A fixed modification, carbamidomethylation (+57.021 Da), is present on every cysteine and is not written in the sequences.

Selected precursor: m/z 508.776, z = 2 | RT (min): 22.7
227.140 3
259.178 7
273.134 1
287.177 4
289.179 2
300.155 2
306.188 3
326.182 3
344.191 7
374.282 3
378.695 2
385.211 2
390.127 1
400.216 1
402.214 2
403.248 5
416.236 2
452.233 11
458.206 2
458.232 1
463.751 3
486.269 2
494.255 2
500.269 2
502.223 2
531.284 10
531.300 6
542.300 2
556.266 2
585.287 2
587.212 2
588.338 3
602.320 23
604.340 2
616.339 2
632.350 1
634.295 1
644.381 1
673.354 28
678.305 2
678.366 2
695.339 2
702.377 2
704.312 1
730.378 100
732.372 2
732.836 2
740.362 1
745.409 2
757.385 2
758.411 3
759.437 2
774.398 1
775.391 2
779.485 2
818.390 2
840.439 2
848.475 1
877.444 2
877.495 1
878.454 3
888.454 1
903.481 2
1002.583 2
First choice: (+26)-LFGAAEVQR (prob. 85%)
Mods: an acetaldehyde adduct on the N-terminus | Theoretical neutral mass: 1015.5451 Da | Share of listed intensity explained: 64% | Backbone bonds with an ion: 5 of 8 | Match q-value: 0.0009 | Protein match: Spectrin alpha chain, non-erythrocytic 1 (SPTAN1, Q13813) | Position in protein: 251-259 | Observed mass: 1015.537 Da
Peaks accounted for:
227.140 3 unassigned
259.178 7 a(2)
273.134 1 unassigned
287.177 4 b(2)
289.179 2 unassigned
300.155 2 int(AEV)
306.188 3 unassigned
326.182 3 b(3)-H2O
344.191 7 b(3)
374.282 3 unassigned
378.695 2 unassigned
385.211 2 y(3)-NH3
390.127 1 unassigned
400.216 1 unassigned
402.214 2 unassigned
403.248 5 unassigned
416.236 2 unassigned
452.233 11 unassigned
458.206 2 unassigned
458.232 1 unassigned
463.751 3 unassigned
486.269 2 b(5)
494.255 2 unassigned
500.269 2 precursor-NH3^2
502.223 2 unassigned
531.284 10 y(4)
531.300 6 unassigned
542.300 2 unassigned
556.266 2 unassigned
585.287 2 y(5)-NH3
587.212 2 unassigned
588.338 3 unassigned
602.320 23 y(5)
604.340 2 unassigned
616.339 2 unassigned
632.350 1 unassigned
634.295 1 unassigned
644.381 1 unassigned
673.354 28 y(6)
678.305 2 unassigned
678.366 2 unassigned
695.339 2 unassigned
702.377 2 unassigned
704.312 1 unassigned
730.378 100 y(7)
732.372 2 unassigned
732.836 2 unassigned
740.362 1 unassigned
745.409 2 unassigned
757.385 2 unassigned
758.411 3 unassigned
759.437 2 unassigned
774.398 1 unassigned
775.391 2 unassigned
779.485 2 unassigned
818.390 2 unassigned
840.439 2 unassigned
848.475 1 unassigned
877.444 2 y(8)
877.495 1 unassigned
878.454 3 unassigned
888.454 1 unassigned
903.481 2 unassigned
1002.583 2 unassigned

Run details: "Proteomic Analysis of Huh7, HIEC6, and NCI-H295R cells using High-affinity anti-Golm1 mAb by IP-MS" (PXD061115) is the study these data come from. Origin (species): Homo sapiens. Recorded for this sample: strain: HIEC-6; treatment: anti-Golm1 (GP73) antibody pull-down; extract: immunoprecipitation. Cleavage enzyme: trypsin. Instrument | Bruker Daltonics timsTOF series.